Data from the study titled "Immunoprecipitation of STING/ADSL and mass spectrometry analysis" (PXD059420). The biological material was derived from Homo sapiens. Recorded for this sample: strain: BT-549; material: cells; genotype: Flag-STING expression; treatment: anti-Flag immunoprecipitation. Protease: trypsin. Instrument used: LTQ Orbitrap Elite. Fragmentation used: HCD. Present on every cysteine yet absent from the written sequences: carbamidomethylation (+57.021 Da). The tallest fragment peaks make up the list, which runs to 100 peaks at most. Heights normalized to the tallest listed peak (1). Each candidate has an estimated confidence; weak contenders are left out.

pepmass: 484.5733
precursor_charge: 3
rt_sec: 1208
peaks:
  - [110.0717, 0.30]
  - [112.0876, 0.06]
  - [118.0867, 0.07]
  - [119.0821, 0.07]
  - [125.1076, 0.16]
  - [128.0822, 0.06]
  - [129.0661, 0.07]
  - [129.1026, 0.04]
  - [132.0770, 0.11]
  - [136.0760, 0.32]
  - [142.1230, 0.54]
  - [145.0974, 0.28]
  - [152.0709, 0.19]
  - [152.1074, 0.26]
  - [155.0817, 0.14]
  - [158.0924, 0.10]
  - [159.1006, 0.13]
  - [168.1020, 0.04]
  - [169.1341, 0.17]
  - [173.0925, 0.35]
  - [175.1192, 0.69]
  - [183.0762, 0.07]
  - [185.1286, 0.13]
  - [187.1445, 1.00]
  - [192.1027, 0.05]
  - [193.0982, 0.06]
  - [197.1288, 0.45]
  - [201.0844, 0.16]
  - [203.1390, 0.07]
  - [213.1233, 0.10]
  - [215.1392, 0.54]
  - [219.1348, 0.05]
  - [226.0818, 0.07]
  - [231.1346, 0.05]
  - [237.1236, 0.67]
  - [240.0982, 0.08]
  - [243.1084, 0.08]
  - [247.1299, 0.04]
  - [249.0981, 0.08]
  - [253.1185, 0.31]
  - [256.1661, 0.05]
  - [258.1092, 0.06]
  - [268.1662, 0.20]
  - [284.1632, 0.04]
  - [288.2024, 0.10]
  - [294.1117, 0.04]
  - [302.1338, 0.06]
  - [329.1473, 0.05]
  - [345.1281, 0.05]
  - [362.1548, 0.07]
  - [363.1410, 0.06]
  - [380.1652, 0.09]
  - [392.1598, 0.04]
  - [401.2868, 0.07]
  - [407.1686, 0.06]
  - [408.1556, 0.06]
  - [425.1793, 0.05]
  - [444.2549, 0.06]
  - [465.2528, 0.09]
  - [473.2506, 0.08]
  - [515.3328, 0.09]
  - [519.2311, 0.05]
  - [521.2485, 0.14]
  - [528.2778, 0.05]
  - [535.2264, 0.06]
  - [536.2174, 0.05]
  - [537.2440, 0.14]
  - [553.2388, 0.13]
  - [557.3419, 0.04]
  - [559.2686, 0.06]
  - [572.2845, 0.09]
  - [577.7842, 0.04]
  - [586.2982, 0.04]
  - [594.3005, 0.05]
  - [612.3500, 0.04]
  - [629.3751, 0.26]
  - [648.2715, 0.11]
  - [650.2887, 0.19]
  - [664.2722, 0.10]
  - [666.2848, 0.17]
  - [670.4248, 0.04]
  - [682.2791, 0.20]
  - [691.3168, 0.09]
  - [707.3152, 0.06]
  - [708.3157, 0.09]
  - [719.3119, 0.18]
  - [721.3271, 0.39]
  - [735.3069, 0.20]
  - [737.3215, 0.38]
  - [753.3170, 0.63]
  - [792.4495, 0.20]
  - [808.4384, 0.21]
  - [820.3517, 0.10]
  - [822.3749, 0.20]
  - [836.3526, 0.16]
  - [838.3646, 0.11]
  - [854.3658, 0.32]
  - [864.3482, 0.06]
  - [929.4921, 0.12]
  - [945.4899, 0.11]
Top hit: TYNQH[Oxidation]YNNLLR (favoured, 70%)
Ions assigned: 110.0717: imm H; 112.0876: imm R-NH3; 136.0760: imm Y; 158.0924: y_1-NH3; 175.1192: y_1; 237.1236: a_2; 288.2024: y_2; 392.1598: int YNN; 401.2868: y_3; 473.2506: y_7^2; 515.3328: y_4; 594.3005: y_9^2; 612.3500: y_5-NH3; 629.3751: y_5; 792.4495: y_6; 945.4899: y_7